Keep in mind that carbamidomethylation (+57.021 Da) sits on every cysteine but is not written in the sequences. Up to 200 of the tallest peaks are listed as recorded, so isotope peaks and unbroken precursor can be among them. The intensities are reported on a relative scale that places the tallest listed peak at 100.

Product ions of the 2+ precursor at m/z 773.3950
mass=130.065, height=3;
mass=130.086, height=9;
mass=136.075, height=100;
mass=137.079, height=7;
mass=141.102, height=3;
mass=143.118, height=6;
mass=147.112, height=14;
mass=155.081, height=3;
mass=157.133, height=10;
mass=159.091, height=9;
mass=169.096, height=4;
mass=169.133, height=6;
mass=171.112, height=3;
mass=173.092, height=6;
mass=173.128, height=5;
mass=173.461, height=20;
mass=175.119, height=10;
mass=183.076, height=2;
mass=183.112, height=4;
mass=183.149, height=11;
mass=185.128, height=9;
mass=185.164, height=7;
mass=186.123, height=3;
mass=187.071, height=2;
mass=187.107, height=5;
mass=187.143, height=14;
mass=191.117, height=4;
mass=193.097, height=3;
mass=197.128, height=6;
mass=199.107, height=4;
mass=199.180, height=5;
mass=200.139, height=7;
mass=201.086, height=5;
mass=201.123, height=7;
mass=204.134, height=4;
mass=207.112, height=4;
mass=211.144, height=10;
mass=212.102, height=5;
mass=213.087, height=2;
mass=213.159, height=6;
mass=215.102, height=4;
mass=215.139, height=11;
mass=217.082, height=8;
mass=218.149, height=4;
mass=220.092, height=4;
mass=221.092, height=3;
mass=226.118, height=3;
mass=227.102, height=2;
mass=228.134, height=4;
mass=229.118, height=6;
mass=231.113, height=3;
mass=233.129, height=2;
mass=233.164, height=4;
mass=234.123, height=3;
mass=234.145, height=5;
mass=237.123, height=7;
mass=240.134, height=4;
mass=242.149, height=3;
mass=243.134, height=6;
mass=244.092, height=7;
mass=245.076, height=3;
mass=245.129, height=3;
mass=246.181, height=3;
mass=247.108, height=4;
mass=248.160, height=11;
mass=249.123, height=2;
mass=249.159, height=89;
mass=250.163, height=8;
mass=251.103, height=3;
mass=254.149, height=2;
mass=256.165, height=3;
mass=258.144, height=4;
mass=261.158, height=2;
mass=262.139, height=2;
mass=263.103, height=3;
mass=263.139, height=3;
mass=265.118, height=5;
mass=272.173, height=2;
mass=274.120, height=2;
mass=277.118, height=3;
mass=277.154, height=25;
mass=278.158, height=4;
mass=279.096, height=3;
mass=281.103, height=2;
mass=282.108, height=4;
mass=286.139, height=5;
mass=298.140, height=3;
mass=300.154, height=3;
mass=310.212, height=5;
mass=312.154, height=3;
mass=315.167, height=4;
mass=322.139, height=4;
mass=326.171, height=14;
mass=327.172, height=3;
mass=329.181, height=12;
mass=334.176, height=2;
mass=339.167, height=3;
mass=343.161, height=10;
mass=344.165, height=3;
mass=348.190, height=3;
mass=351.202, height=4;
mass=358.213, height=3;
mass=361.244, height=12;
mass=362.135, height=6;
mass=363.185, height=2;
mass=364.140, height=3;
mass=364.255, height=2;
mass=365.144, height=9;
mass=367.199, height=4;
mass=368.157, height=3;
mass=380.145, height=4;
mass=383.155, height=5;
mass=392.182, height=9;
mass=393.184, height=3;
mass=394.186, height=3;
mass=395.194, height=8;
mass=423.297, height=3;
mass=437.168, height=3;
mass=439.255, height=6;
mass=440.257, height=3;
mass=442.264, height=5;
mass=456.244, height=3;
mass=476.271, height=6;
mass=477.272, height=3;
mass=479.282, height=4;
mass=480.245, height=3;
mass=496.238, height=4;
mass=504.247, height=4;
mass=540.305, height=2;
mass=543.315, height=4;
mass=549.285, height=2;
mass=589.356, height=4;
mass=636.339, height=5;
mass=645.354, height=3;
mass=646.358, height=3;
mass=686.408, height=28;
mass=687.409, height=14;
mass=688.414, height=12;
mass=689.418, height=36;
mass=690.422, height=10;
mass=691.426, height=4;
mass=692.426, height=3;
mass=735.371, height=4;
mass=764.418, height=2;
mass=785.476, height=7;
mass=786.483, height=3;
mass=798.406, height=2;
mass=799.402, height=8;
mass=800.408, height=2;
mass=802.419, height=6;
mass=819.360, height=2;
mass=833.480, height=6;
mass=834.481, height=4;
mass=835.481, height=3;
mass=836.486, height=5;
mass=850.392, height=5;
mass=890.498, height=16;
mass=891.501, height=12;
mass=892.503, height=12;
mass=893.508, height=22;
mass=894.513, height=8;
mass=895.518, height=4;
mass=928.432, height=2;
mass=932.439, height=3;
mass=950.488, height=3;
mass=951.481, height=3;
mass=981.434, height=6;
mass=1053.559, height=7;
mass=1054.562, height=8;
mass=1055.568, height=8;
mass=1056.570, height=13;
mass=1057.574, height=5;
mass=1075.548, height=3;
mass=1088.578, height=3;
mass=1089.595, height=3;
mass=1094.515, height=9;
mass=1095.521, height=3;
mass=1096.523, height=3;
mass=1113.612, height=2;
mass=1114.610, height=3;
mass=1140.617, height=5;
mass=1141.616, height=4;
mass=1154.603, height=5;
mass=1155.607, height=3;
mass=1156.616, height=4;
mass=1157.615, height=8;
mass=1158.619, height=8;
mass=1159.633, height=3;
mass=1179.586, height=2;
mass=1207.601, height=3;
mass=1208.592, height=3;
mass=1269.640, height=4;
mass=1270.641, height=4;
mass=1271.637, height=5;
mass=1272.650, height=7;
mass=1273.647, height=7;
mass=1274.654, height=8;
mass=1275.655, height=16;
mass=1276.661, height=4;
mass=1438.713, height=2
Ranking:
* LYDTYGFPLDLTK, probability 0.75
* LYDTYGFPIDLTK, probability 0.25
These differ only by I and L, which have the same mass.
Identified fragments (first sequence): 130.086 y1-NH3, 136.075 immonium Y, 137.079 immonium Y M+1, 147.112 y1, 248.160 y2, 249.159 a2, 250.163 a2 M+1, 277.154 b2, 278.158 b2 M+1, 322.139 int. TYG, 326.171 int. PLD, 327.172 int. PLD M+1, 358.213 int. FPL, 361.244 y3, 362.135 int. YDT-H2O, 368.157 int. YGF, 380.145 int. YDT, 392.182 b3, 393.184 b3 M+1, 437.168 int. DTYG, 439.255 int. PLDL, 440.257 int. PLDL M+1, 476.271 y4, 477.272 y4 M+1, 540.305 int. PLDLT, 589.356 y5, 686.408 y6, 687.409 y6 M+1, 688.414 y6 M+2, 833.480 y7, 834.481 y7 M+1, 835.481 y7 M+2, 890.498 y8, 891.501 y8 M+1, 892.503 y8 M+2, 1053.559 y9, 1054.562 y9 M+1, 1055.568 y9 M+2, 1154.603 y10, 1155.607 y10 M+1, 1156.616 y10 M+2, 1269.640 y11, 1270.641 y11 M+1, 1271.637 y11 M+2, 1272.650 y11 M+3

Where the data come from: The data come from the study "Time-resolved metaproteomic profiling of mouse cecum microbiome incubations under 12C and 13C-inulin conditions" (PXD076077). Protease for the digest: trypsin. Recorded with HCD fragmentation (instrument: Orbitrap Fusion).